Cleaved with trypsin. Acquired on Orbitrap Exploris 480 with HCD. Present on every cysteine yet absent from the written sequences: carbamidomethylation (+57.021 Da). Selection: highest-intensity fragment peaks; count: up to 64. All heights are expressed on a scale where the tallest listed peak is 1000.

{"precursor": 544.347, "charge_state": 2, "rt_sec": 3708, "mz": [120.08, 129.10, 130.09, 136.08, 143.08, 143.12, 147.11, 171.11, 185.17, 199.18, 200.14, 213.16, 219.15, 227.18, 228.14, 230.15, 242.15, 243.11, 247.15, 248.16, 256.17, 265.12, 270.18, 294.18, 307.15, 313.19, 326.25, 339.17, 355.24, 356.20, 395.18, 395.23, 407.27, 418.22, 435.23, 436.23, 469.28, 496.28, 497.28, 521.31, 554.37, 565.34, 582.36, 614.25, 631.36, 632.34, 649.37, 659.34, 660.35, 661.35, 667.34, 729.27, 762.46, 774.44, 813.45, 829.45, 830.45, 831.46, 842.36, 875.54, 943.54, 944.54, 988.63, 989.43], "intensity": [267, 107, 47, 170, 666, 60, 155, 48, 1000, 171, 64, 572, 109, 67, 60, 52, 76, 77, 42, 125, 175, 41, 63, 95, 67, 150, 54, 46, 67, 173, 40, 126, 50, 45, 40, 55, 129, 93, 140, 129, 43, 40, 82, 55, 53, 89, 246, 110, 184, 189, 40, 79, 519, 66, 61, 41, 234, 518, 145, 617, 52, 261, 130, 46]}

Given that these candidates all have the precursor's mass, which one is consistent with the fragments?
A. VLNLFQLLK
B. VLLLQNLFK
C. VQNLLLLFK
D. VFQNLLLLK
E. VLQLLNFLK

Choose B, VLLLQNLFK. Matches among the b and y ions: 4 for A, 10 for B, 5 for C, 3 for D and 6 for E.

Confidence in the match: secure
Assigned peaks: y1 (147.11), y2 (294.18), y3 (407.27), y4 (521.31), y5 (649.37), y6 (762.46), y7 (875.54), y8 (988.63), b2 (213.16), b3 (326.25), y1-H2O (129.10), y1-NH3 (130.09), y5-NH3 (632.34), a2 (185.17), internal LL-CO (199.18), internal NL-CO (200.14), internal LL (227.18), internal NL (228.14), internal LQ (242.15), internal QN (243.11), internal LLQ (355.24), internal LQN (356.20), internal LLQN (469.28), Imm-F (120.08)